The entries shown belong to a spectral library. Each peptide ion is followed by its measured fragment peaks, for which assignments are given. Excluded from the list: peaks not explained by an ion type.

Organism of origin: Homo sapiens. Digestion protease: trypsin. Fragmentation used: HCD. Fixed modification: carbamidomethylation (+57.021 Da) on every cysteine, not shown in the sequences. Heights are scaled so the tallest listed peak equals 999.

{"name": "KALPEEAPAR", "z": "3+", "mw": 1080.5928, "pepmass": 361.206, "masses": [343.210, 668.364, 414.247, 175.120, 539.321, 313.224, 543.291, 410.278, 246.157, 356.147, 295.214, 172.109, 227.103, 650.351, 392.266, 525.280, 326.183, 338.135, 325.199, 169.097, 739.406, 158.093, 199.108, 296.198, 229.129, 200.140, 521.310, 654.323, 427.184, 182.129, 141.102, 469.233, 511.324], "heights": [999, 376, 342, 280, 251, 239, 210, 156, 150, 116, 115, 87, 80, 71, 62, 62, 52, 50, 49, 31, 31, 30, 29, 27, 27, 27, 26, 26, 20, 20, 19, 11, 10], "ann": ["y3+", "b6+", "y4+", "y1+", "b5+", "b3+", "y5+", "b4+", "y2+", "PEE internal", "b3-H2O+", "y3++", "PE internal", "b6-H2O+", "b4-H2O+", "y5-H2O+", "y3-NH3+", "PEE-H2O internal", "y3-H2O+", "AP internal", "b7+", "y1-NH3+", "PE-CO internal", "b3-NH3+", "y2-NH3+", "b2+", "b5-H2O+", "y6-H2O+", "PEEA internal", "b2-H2O+", "AP-CO internal", "LPEE internal", "a5+"]}
Reliability: 99%

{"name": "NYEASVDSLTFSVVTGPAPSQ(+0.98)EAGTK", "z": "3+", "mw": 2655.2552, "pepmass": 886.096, "masses": [986.483, 818.391, 1043.503, 250.119, 1144.552, 278.114, 407.157, 1243.615, 376.219, 646.282, 478.191, 261.088, 1062.466, 889.425, 201.123, 226.118, 961.428, 979.436, 968.461, 800.379, 305.182, 721.343, 1296.567, 1080.481, 187.108, 547.216, 256.129, 779.326, 327.167, 664.291, 185.093, 364.152, 565.225, 390.130], "heights": [999, 885, 784, 650, 650, 599, 427, 280, 148, 147, 144, 131, 125, 116, 112, 110, 100, 86, 84, 82, 81, 80, 80, 80, 79, 76, 72, 72, 70, 69, 68, 41, 40, 40], "ann": ["y10+", "y8+", "y11+", "a2+", "y12+", "b2+", "b3+", "y13+", "y4+", "b6-H2O+", "b4+", "b2-NH3+", "b10-H2O+", "y9+", "SL internal", "GPA internal", "b9-H2O+", "b9+", "y10-H2O+", "y8-H2O+", "y3+", "y7+", "b12-H2O+", "b10+", "SV internal", "b5-H2O+", "TGP internal", "b7+", "TGPA internal", "b6+", "PS internal", "YEA internal", "b5+", "b3-NH3+"]}
Reliability: 99%